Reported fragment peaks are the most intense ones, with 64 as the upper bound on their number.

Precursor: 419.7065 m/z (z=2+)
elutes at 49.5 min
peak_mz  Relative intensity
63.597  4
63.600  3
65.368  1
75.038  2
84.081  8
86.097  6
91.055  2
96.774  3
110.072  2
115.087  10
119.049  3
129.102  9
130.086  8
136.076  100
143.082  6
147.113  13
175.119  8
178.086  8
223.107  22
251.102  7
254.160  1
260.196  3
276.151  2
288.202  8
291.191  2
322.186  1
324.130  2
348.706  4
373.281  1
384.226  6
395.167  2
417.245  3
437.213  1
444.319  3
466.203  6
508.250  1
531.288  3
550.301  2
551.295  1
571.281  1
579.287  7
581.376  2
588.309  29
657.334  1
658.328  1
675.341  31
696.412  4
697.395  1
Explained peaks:
y(1) +R 175.119
y(2) +I 288.202
y(3) +E 417.245
y(4) +N 531.288
y(5) +G 588.309
y(6) +S 675.341
b(2) +YS 251.102
y(5)-NH3 571.281
y(6)-H2O 657.334
a(2) 223.107
immonium L/I 86.097
immonium Y 136.076
Peptide candidates:
* YSGNEIR (99%)
PTMs: none | Formula: C35H55N11O13 | Monoisotopic mass: 837.3981 Da | Explained intensity: 62% | Bonds covered: 6 of 6 | Observed mass: 837.398 Da

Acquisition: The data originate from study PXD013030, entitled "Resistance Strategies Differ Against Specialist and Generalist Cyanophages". Digestion enzyme: trypsin. Which instrument and fragmentation? Q Exactive and HCD.